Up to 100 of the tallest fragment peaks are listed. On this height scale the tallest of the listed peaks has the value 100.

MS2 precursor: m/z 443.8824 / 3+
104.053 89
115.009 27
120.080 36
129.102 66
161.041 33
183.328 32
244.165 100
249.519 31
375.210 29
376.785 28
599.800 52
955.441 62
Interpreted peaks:
244.165: y2 +PK
375.210: y3 +M
599.800: y9²⁺
955.441: b7
129.102: y1-H2O
104.053: immonium M
120.080: immonium F
Likeliest peptide: MYREEFVMPK
P(correct): 90%
Modifications: none | Molecular formula: C60H92N14O16S2 | Error: -0.3 ppm | Intensity explained: 74% | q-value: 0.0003 | Source protein: Trimethylamine methyltransferase (CPZ25_013025, A0A4V1GM65) | Protein positions: 411-420 | Taxon: Eubacterium maltosivorans | Measured neutral mass: 1328.625 Da | Order not fixed by the main ion series: Y2-V7, P9-K10

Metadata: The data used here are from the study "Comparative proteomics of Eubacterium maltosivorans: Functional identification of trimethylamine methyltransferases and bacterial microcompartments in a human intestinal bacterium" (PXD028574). Sampled organism(s): Eubacterium maltosivorans. Sample details: material: cells; medium: basal medium with 2.5 g/L peptone and 2.5 g/L yeast extract; treatment: carnitine; dose: 20 mM; time: late exponential phase. enzyme=trypsin. These are HCD spectra acquired on Orbitrap Exploris 480.